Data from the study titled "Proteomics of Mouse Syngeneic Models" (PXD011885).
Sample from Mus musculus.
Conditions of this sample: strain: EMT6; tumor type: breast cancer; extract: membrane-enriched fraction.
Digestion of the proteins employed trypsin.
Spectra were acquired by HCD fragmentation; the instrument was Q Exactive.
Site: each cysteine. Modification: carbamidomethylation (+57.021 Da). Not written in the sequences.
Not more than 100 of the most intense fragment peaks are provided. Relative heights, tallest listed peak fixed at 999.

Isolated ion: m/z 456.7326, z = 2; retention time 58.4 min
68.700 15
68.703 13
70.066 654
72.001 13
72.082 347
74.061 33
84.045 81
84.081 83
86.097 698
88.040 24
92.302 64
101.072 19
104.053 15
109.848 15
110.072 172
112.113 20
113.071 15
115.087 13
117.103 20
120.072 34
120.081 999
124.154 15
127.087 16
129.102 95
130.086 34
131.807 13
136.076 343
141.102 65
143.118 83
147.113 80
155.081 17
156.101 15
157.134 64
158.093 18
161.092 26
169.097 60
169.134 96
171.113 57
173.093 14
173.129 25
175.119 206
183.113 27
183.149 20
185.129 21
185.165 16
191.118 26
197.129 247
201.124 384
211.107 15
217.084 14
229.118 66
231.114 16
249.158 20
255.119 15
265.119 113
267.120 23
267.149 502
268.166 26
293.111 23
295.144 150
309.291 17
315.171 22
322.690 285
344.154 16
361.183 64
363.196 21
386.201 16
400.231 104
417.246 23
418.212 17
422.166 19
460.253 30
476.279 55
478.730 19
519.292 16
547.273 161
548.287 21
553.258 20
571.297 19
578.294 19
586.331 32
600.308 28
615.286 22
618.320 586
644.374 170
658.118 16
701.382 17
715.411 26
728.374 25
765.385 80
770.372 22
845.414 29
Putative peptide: FFASVGER
Confidence in the match: high, 99%
PTMs: none
Molecular formula: C42H61N11O12
Mass error: +0.6 ppm
Matched intensity: 37%
Cleavages seen: 5 of 7
Source protein: Dysferlin (Dysf, Q9ESD7)
Organism: Mus musculus
Fragment ions:
- y1, 175.12
- y3, 361.18
- y4, 460.25
- y6, 618.32
- y7, 765.39
- b2, 295.14
- y1-NH3, 158.09
- y3-NH3, 344.15
- y6-H2O, 600.31
- a2, 267.15
- imm. V, 72.08
- imm. E-H2O, 84.05
- imm. F, 120.08